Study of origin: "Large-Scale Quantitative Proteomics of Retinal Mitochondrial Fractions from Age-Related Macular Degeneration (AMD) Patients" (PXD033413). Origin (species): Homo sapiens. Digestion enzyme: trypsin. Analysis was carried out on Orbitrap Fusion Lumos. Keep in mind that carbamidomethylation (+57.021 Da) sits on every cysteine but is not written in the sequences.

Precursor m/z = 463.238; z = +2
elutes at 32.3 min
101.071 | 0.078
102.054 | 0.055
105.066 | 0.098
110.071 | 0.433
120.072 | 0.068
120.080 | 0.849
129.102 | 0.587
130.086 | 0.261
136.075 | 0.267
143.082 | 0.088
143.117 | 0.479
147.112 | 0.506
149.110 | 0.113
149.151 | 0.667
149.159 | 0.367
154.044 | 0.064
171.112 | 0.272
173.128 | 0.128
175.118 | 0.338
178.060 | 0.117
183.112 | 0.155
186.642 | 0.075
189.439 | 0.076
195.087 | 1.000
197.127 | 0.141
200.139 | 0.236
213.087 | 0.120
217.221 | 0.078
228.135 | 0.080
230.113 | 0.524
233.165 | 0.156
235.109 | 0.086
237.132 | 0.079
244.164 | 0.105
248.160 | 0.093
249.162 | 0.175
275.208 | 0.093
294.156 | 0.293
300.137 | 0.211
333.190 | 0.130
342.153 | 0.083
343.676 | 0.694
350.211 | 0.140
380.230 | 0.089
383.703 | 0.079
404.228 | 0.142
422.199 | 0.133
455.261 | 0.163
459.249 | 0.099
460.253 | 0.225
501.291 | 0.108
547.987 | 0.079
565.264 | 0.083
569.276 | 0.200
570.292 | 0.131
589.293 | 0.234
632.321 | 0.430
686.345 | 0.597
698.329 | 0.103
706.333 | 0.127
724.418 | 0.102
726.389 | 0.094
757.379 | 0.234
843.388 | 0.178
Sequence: GHVPMAWK (98%)
Theoretical neutral mass: 924.4640 Da; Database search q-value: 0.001; Source protein: Non-receptor tyrosine-protein kinase TYK2 (TYK2, P29597); Protein positions: 704-711; Protein's organism: Homo sapiens; Measured neutral mass: 924.461 Da; Order not shown by the fragments: G1-H2, P4-M5
What each peak is: {"b2": 195.087, "y1-H2O": 129.102, "y1": 147.112, "imm. H": 110.071, "y5": 632.321, "b3": 294.156, "y1-NH3": 130.086, "internal PMA": 300.137, "y3": 404.228, "y2": 333.190}